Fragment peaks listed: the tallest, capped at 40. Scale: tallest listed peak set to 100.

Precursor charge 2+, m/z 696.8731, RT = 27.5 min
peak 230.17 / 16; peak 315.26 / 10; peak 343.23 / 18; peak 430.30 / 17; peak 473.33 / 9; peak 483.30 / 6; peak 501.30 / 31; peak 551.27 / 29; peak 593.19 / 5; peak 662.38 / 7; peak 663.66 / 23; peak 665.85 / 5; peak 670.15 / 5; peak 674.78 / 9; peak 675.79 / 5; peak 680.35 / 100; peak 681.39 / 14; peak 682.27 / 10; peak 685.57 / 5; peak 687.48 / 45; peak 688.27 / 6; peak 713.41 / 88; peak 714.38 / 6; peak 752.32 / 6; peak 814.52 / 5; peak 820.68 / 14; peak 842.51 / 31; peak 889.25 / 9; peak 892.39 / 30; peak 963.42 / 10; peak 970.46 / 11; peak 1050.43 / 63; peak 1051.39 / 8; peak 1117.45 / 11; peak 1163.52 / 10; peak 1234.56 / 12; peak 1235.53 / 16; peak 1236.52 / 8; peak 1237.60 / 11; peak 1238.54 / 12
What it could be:
- [TMT6plex]-ISAPDEQFTR: near certain
Mods: a TMT 6/10/11-plex tag on the N-terminus
Molecular formula: C58[13C]4H98N15[15N]O20
Theoretical neutral mass: 1391.7248 Da
Mass error: +4.9 ppm
Bonds covered: 7 of 9
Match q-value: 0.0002
From protein: Protein O-glucosyltransferase 2 (Poglut2, Q9JHP7)
Protein positions: 75-84
What each peak is: 680.35: y5; 713.41: b5; 1050.43: y9; 687.48: parent-H2O²⁺; 842.51: b6; 501.30: b3; 892.39: y7; 551.27: y4; 343.23: b1; 430.30: b2; 681.39: y5 iso1; 1117.45: b8; 970.46: b7; 963.42: y8; 315.26: a1; 473.33: a3; 1051.39: y9 iso1; 662.38: y5-H2O; 483.30: b3-H2O; 714.38: b5 iso1; 814.52: a6

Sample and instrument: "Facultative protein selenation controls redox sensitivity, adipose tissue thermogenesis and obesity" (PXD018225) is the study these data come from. Sample: Mus musculus. The digesting enzyme was trypsin. Acquisition: CID on LTQ Orbitrap Velos. Fragment m/z values are accurate only to about 0.5.